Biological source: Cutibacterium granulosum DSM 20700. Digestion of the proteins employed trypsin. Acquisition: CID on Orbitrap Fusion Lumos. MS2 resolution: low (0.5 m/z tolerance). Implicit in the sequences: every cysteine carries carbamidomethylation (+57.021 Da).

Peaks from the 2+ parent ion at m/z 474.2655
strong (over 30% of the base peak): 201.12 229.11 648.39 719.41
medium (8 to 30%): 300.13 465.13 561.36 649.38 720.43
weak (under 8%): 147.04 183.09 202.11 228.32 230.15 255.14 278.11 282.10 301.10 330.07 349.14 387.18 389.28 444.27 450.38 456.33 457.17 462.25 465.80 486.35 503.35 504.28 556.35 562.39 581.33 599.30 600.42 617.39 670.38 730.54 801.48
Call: DLASVLAMK (0.99)
Modified residues: none
Calculated monoisotopic mass: 946.5158 Da
Precursor error: +0.7 ppm
Bonds covered: 7 of 8
Order taken from the database: D1-L2
Fragment matches: 201.12: a2; 229.11: b2; 278.11: y2; 282.10: b3-H2O; 300.13: b3; 349.14: y3; 387.18: b4; 462.25: y4; 465.13: parent-H2O²⁺; 486.35: b5; 561.36: y5; 562.39: y5 isotope; 581.33: b6-H2O; 599.30: b6; 600.42: b6 isotope; 648.39: y6; 649.38: y6 isotope; 670.38: b7; 719.41: y7; 720.43: y7 isotope; 801.48: b8